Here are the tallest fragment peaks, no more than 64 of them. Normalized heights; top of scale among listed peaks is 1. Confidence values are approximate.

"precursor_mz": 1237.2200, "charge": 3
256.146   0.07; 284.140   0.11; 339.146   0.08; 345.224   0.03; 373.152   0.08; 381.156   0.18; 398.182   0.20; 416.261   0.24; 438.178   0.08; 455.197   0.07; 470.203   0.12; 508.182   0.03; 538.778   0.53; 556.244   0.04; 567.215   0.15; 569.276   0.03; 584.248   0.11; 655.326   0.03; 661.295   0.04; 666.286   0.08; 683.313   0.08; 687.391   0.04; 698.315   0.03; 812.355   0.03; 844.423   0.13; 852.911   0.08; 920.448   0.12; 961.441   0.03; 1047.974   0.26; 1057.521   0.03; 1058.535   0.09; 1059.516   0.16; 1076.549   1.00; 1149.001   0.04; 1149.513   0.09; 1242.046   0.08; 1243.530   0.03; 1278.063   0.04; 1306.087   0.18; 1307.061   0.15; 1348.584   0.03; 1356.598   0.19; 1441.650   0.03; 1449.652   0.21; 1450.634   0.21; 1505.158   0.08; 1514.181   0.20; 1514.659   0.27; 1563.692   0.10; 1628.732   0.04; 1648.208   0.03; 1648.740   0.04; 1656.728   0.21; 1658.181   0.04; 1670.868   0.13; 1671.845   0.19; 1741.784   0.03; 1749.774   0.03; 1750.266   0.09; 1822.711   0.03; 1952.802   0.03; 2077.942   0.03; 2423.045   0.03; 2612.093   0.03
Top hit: NPWGEVEWTGAWSDSSSEWNNVDPYERDQLR (0.90)
Modified residues: none | Formula: C163H225N45O56 | Calculated mass: 3708.6142 Da | Mass error: +6.5 ppm | Intensity explained: 74% | Cleavages seen: 15 of 30 | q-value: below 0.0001 | Source protein: Calpain-1 catalytic subunit (CAPN1, P07384) | Organism: Homo sapiens
Peak assignments: 1076.549 -> y8+; 538.778 -> y8++; 1047.974 -> y17++; 416.261 -> y3+; 1656.728 -> y28++; 1449.652 -> y24++; 398.182 -> b3+; 1514.181 -> y25++; 1356.598 -> y23++; 1306.087 -> y22++; 381.156 -> b3-NH3+; 1059.516 -> y8-NH3+; 567.215 -> b5-NH3+; 470.203 -> int(PWGE); 284.140 -> int(PW); 584.248 -> b5+; 1563.692 -> y26++; 1058.535 -> y8-H2O+; 1750.266 -> y29++ M+1; 1149.513 -> y19++ M+1; 438.178 -> b4-NH3+; 852.911 -> y13++; 373.152 -> int(WGE); 1505.158 -> y25-H2O++; 1242.046 -> y20++; 683.313 -> b6+; 666.286 -> b6-NH3+; 256.146 -> int(PW-CO); 455.197 -> b4+; 661.295 -> int(PYERD); 687.391 -> y5+; 1149.001 -> y19++; 1749.774 -> y29++; 569.276 -> int(PWGEV); 812.355 -> b7+; 1648.208 -> y28-NH3++; 698.315 -> int(PWGEVE); 2077.942 -> y17-NH3+

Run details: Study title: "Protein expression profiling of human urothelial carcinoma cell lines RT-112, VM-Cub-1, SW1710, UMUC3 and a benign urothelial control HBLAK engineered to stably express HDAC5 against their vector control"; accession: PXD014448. Species: Homo sapiens. Conditions of this sample: strain: RT-112; material: cultured cells; genotype: empty vector control; health: urothelial carcinoma; medium: DMEM GlutaMAX with 10% fetal calf serum. Cleaved with trypsin. Instrument: Q Exactive; fragmentation: HCD.